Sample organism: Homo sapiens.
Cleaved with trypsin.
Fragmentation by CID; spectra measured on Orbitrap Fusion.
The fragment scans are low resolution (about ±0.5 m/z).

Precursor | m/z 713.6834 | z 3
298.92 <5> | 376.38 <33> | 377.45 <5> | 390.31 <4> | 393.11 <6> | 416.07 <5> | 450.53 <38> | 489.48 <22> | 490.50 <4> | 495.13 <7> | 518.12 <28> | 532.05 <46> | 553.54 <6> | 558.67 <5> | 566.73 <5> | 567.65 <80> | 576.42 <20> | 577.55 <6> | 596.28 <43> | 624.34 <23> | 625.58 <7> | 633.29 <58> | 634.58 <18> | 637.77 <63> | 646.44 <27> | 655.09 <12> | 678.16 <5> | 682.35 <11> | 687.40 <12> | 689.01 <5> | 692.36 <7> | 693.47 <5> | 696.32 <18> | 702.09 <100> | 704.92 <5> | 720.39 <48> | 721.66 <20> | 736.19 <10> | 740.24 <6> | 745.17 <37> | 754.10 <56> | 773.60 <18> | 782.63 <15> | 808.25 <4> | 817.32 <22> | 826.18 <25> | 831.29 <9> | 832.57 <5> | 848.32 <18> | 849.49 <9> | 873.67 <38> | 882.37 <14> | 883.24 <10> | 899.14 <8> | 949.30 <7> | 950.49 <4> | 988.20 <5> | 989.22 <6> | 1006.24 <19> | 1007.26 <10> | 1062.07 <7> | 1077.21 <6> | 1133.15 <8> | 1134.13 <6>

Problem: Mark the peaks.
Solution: 376.38 y1; 377.45 y1 13C; 390.31 b1; 450.53 b5++; 489.48 y2; 490.50 y2 13C; 532.05 b6++; 567.65 b7++; 576.42 y3; 577.55 y3 13C; 624.34 b3; 633.29 y4; 646.44 b9++; 720.39 y5; 754.10 b11++; 773.60 b12-H2O++; 782.63 b12++; 826.18 b13++; 848.32 y6; 849.49 y6 13C; 882.37 b14++

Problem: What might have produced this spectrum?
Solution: [+229.1629]-C[+57.0215]PHC[+57.0215]DYAGTQSGSLK[+229.1629]
Chance of being right: 0.99

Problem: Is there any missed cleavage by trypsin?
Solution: None.

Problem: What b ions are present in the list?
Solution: b1, b3, b5, b6, b7, b9, b11, b12, b13 and b14.

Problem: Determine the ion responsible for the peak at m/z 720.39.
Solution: mz=720.39; ion=y5; description=the last 5 residues (SGSLK), charge 1+